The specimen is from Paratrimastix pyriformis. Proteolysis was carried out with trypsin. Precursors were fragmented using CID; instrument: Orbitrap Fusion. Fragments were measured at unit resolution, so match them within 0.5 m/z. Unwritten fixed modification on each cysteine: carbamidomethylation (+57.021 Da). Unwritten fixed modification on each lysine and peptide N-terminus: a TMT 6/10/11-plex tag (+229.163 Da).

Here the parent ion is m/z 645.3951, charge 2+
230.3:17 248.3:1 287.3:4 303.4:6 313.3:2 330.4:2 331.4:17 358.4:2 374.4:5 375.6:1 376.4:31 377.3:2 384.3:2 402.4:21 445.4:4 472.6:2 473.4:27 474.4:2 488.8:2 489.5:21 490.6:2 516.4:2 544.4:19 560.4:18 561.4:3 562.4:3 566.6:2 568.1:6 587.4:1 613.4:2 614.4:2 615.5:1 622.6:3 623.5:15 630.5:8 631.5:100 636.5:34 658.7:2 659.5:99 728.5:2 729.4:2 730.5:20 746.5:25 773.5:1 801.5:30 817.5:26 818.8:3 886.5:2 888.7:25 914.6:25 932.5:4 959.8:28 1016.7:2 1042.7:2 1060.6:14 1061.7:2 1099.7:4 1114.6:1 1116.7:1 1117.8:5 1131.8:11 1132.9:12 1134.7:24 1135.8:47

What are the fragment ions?
376.4 (y1 +K) | 489.5 (y2 +L) | 560.4 (y3 +A) | 631.5 (y4 +A) | 746.5 (y5 +D) | 817.5 (y6 +A) | 888.7 (y7 +A) | 959.8 (y8 +A) | 331.4 (b1 +T) | 402.4 (b2 +A) | 473.4 (b3 +A) | 544.4 (b4 +A) | 659.5 (b5 +D) | 730.5 (b6 +A) | 801.5 (b7 +A) | 914.6 (b8 +L) | 358.4 (y1-18) | 384.3 (b2-18) | 303.4 (a1) | 374.4 (a2) | 445.4 (a3) | 516.4 (a4) | 636.5 (prec-18^2) | 377.3 (y1+i) | 474.4 (b3+i) | 490.6 (y2+i) | 561.4 (y3+i)

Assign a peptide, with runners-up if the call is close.
TAAADAALK (99%)

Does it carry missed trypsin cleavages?
No, none.

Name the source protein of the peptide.
Protein ARV (PAPYR_5407, A0ABQ8UI20), residues 467 to 475.

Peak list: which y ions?
y1, y2, y3, y4, y5, y6, y7 and y8.

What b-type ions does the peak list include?
b1, b2, b3, b4, b5, b6, b7 and b8.